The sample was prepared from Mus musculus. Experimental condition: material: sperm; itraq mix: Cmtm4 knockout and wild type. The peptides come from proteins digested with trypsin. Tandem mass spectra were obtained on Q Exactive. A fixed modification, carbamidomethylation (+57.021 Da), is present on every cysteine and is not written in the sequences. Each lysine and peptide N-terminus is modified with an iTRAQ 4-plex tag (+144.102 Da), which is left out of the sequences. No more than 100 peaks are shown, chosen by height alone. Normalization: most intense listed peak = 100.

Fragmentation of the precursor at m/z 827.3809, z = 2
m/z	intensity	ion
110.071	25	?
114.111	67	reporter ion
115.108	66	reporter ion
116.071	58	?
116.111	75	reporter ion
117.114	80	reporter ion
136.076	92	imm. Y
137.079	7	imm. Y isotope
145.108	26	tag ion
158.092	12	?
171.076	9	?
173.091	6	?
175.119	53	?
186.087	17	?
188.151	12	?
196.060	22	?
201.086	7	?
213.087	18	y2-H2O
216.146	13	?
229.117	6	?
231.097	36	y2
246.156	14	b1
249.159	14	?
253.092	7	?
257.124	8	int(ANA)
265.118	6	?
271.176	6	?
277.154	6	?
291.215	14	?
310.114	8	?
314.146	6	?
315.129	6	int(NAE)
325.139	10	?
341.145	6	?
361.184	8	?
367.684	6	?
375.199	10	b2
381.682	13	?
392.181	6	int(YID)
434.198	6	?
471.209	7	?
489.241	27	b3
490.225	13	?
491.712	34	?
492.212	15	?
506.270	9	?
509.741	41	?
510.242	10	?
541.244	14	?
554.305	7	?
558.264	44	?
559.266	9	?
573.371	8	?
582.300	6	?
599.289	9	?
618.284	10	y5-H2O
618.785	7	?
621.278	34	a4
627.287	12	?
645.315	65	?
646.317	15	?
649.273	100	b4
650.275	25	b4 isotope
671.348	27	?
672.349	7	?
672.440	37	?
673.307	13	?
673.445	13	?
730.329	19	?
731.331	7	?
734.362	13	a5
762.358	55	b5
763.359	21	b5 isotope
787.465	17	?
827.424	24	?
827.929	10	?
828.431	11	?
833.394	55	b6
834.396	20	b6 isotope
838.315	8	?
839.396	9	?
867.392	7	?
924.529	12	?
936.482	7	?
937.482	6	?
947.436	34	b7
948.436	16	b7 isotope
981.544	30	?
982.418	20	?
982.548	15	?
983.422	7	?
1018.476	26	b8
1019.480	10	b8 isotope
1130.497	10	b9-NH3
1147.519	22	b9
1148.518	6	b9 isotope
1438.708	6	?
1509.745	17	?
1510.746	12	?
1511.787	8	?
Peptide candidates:
* TENCIANAEYIDP [99%]
Modified residues: only the fixed ones | Molecular formula: C67[13C]3H108N17[15N]O26S | Share of listed intensity explained: 49% | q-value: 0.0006 | Source protein: Ecto-ADP-ribosyltransferase 3 (Art3, Q8R2G4) | Location: 263-275 | Protein's organism: Mus musculus | Observed mass: 1652.747 Da